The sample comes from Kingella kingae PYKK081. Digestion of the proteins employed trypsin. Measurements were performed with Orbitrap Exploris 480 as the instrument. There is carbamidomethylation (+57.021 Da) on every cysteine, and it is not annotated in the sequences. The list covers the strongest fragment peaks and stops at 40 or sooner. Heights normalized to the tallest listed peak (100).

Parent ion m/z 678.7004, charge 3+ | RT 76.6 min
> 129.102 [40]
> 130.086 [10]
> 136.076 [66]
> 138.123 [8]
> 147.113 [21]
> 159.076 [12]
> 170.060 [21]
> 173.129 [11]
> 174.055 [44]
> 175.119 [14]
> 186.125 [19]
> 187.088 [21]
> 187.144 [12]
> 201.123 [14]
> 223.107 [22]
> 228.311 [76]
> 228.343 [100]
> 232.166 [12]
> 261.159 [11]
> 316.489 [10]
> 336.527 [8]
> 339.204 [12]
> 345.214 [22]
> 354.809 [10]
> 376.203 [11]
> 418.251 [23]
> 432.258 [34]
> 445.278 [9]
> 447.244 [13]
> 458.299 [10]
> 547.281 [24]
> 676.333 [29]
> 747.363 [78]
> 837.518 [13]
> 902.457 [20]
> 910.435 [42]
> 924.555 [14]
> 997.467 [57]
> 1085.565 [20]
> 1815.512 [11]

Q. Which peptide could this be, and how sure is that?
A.
1. GKPQILLSSISYAEDGSIR | 0.99

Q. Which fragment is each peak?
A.
747.363,y7
136.076,imm Y
997.467,y9
910.435,y8
432.258,y4
676.333,y6
547.281,y5
186.125,b2
175.119,y1
924.555,b9
837.518,b8
339.204,internal PQI

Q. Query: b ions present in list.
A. b2, b8 and b9.

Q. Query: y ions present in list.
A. y1, y4, y5, y6, y7, y8 and y9.

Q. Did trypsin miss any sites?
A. Count: 0.

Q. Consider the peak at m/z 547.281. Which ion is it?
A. mz=547.281; ion=y5; description=the last 5 residues (DGSIR), charge 1+